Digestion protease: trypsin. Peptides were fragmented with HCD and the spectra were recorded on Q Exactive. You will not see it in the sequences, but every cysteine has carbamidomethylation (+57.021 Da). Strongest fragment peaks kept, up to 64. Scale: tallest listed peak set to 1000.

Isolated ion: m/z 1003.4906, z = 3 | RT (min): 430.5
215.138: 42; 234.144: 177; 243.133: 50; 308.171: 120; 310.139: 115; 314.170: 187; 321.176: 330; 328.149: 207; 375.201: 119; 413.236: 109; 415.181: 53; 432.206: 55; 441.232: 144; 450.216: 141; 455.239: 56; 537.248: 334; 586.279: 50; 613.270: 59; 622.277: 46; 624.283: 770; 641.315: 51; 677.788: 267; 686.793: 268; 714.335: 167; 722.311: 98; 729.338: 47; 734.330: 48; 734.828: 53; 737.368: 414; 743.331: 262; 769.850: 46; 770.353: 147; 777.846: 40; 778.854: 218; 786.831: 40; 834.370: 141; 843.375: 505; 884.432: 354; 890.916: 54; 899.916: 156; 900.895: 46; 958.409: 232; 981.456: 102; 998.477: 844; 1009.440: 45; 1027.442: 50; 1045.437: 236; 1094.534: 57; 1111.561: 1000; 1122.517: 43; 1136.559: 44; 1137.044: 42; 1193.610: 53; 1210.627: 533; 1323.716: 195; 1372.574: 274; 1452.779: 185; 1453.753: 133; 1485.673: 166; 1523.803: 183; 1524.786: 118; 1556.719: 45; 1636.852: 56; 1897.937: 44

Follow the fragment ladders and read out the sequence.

Precursor at m/z 1003.4906 and 3+, hence neutral mass 3007.450 Da.

y ladder (C-terminus first), start = water + proton (19.018):
y2 234.144: +215.126 = possibly K + S (order not shown)
y3 321.176: +87.032 = S
y4 450.216: +129.040 = E
y5 537.248: +87.032 = S
y6 624.283: +87.035 = S
y7 737.368: +113.085 = L/I
y8 884.432: +147.064 = F
y9 998.477: +114.045 = N
y10 1111.561: +113.084 = L/I
y11 1210.627: +99.066 = V
y12 1323.716: +113.089 = L/I
y14 1523.803: +200.087 = possibly A + E (order not shown)
From the last y ion to the intact peptide (MH+): 1484.65 = a gap that this step does not resolve

From the N-terminus, the b series, with one proton (1.007) as its origin:
b? 308.171: +307.164 = a gap that this step does not resolve
b? 455.239: +147.068 = F
b? 586.279: +131.040 = M
b? 714.335: +128.056 = Q
b? 843.375: +129.040 = E
b? 958.409: +115.034 = D
b? 1045.437: +87.028 = S
b? 1372.574: +327.137 = a gap that this step does not resolve
b? 1485.673: +113.099 = L/I
b? 1556.719: +71.046 = A

The complement of y 1323.716 lies 129.03 from b 1556.719: E

What the steps support is [gap 307.164]FMQEDS[gap 327.137]LAELVLNFLSSES[gap 215.126]; they leave the rest open. Any L could be I.

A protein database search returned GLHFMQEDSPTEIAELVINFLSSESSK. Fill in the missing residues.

- GLH: calculated 307.164, observed 307.164
- PTE: calculated 327.143, observed 327.137
- SK: calculated 215.127, observed 215.126
The whole peptide comes to 3007.448 Da, against 3007.450 measured.

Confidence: confident, 99%
Peak identities:
m/z 215.14: internal-EI-CO
m/z 234.14: y2
m/z 243.13: internal-EI
m/z 308.17: b3
m/z 310.14: internal-PTE-H2O
m/z 314.17: internal-EIA
m/z 321.18: y3
m/z 328.15: internal-PTE
m/z 375.20: internal-INF
m/z 413.24: internal-AELV
m/z 415.18: internal-SPTE
m/z 432.21: y4-H2O
m/z 441.23: internal-PTEI
m/z 450.22: y4
m/z 455.24: b4
m/z 537.25: y5
m/z 586.28: b5
m/z 613.27: b11-H2O++
m/z 622.28: b11++
m/z 624.28: y6
m/z 641.32: internal-PTEIAE
m/z 677.79: b12-H2O++
m/z 686.79: b12++
m/z 714.34: b6
m/z 734.33: b13-H2O++
m/z 734.83: b13-NH3++
m/z 737.37: y7
m/z 743.33: b13++
m/z 769.85: b14-H2O++
m/z 770.35: b14-NH3++
m/z 778.85: b14++
m/z 834.37: b15-H2O++
m/z 843.38: b7
m/z 884.43: y8
m/z 890.92: b16-H2O++
m/z 899.92: b16++
m/z 958.41: b8
m/z 981.46: y9-NH3
m/z 998.48: y9
m/z 1027.44: b9-H2O
m/z 1045.44: b9
m/z 1094.53: y10-NH3
m/z 1111.56: y10
m/z 1136.56: b20++
m/z 1193.61: y11-NH3
m/z 1210.63: y11
m/z 1323.72: y12
m/z 1372.57: b12
m/z 1485.67: b13
m/z 1523.80: y14
m/z 1556.72: b14
m/z 1636.85: y15